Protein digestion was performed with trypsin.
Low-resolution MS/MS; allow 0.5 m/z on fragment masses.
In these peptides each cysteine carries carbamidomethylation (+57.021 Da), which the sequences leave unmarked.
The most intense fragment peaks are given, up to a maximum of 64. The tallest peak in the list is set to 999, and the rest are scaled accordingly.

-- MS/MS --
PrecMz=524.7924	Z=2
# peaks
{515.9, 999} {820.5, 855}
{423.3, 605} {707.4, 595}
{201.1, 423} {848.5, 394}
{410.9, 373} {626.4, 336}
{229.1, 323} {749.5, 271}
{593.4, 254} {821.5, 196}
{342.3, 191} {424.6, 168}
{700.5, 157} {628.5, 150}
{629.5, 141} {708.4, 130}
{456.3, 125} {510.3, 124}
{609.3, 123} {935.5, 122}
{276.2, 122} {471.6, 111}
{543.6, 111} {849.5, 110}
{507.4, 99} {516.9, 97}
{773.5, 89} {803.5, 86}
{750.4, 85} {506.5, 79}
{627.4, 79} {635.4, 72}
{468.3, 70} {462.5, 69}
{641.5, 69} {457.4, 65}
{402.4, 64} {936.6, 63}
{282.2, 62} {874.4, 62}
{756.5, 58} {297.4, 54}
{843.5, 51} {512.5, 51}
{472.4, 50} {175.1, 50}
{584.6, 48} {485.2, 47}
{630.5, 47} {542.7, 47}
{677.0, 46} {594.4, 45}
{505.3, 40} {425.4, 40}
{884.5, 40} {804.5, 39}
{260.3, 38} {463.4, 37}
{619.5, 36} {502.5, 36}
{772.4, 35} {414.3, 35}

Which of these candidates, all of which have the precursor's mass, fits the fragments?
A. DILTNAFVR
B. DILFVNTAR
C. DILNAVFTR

Best fit: C
Per candidate, the matched b and y ions number 8 for A, 8 for B and 14 for C.

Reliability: 99%
Interpreted peaks:
* 175.1 = y1
* 201.1 = a2
* 229.1 = b2
* 276.2 = y2
* 297.4 = y5^2
* 342.3 = b3
* 410.9 = y7^2
* 423.3 = y3
* 456.3 = b4
* 505.3 = y4-NH3
* 510.3 = b5-NH3
* 515.9 = p-H2O^2
* 593.4 = y5
* 594.4 = y5 M+1
* 609.3 = b6-NH3
* 626.4 = b6
* 627.4 = b6 M+1
* 707.4 = y6
* 708.4 = y6 M+1
* 756.5 = b7-NH3
* 773.5 = b7
* 803.5 = y7-NH3
* 804.5 = y7-NH3 M+1
* 820.5 = y7
* 821.5 = y7 M+1
* 874.4 = b8